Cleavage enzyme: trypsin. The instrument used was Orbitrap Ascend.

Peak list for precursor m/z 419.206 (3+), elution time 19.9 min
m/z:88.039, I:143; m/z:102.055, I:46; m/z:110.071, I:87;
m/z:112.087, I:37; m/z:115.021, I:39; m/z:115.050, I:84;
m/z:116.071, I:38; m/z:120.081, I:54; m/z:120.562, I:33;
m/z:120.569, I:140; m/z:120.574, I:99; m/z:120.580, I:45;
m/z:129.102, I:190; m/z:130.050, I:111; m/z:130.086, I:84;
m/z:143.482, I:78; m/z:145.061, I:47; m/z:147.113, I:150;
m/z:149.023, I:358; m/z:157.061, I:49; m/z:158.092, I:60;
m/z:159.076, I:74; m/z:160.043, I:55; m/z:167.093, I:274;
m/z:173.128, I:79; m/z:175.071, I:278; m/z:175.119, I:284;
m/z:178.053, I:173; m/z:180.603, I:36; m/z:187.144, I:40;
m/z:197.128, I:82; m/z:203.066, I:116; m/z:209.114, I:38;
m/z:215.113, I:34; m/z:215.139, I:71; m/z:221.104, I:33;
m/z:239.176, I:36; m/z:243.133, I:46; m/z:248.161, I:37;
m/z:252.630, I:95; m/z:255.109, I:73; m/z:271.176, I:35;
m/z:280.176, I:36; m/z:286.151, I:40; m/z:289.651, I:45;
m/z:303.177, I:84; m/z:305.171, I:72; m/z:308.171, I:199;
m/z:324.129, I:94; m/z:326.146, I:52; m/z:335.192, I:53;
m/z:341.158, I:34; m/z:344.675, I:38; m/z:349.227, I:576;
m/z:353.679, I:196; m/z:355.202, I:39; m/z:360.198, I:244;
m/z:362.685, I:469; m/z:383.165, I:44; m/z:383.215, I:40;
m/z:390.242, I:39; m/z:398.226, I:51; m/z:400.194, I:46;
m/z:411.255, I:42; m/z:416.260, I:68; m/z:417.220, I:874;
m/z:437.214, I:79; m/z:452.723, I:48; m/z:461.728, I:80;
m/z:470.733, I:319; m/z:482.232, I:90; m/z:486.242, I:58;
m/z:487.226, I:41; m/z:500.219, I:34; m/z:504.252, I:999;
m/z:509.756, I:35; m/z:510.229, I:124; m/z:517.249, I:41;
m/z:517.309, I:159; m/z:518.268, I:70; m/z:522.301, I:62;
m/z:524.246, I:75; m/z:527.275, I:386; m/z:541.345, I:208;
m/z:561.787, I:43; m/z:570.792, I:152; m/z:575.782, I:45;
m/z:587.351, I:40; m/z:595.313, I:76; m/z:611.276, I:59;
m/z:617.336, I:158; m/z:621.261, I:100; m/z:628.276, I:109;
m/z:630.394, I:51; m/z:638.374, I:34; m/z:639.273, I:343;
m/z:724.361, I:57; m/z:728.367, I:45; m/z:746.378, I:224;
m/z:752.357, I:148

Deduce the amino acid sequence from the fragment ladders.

Precursor m/z = 419.206, charge = 3+, neutral mass = 1254.596 Da.

y ions read from the C-terminal end; the starting point is water plus a proton (19.018):
y1 175.119: +156.101 = R
y2 303.177: +128.058 = Q
y3 360.198: +57.021 = G
y4 417.220: +57.022 = G
y5 504.252: +87.032 = S
y6 617.336: +113.084 = L/I
y7 746.378: +129.042 = E
Delta mass, final y ion to intact peptide (MH+): 509.23 = a gap, left open

Reading from the N-terminal end, the b series starts at a proton (1.007):
b2 203.066: +202.059 = perhaps A + M, or D + S (order unknown)
b 510.229: +307.163 = a gap, left open
b 639.273: +129.044 = E
b 752.357: +113.084 = L/I

Sequence with mass gaps: {202.059}{307.163}ELSGGQR. Mass does not tell L from I, so L stands for either.

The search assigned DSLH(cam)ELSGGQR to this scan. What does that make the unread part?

The gap of 202.059 is DS, calculated 202.059.
The gap of 307.163 is LH(cam), calculated 307.164.
The peptide's calculated mass is 1254.595 Da.

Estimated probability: 0.90
Ions assigned: {"y1": 175.119, "y2": 303.177, "y3": 360.198, "y3^2": 180.603, "y4": 417.220, "y4^2": 209.114, "y5": 504.252, "y5^2": 252.630, "y6": 617.336, "y7": 746.378, "y8^2": 470.733, "y9^2": 527.275, "y10^2": 570.792, "b2": 203.066, "b4": 510.229, "b5": 639.273, "b6": 752.357, "y1-NH3": 158.092, "y2-NH3": 286.151, "y4-NH3": 400.194, "y5-H2O": 486.242, "y5-NH3": 487.226, "y7-H2O": 728.367, "y8-H2O^2": 461.728, "y9-H2O^2": 518.268, "y10-H2O^2": 561.787, "b5-H2O": 621.261, "a1": 88.039, "a2": 175.071, "a4": 482.232, "a5": 611.276, "a6": 724.361, "internal GG": 115.050, "internal SG": 145.061, "internal EL-CO": 215.139, "internal EL": 243.133, "internal LH(cam)-CO": 280.176, "internal LH(cam)": 308.171, "internal H(cam)E": 324.129, "internal LH(cam)E": 437.214, "internal SLH(cam)E": 524.246, "imm E": 102.055, "imm H": 110.071, "imm R-NH3": 112.087}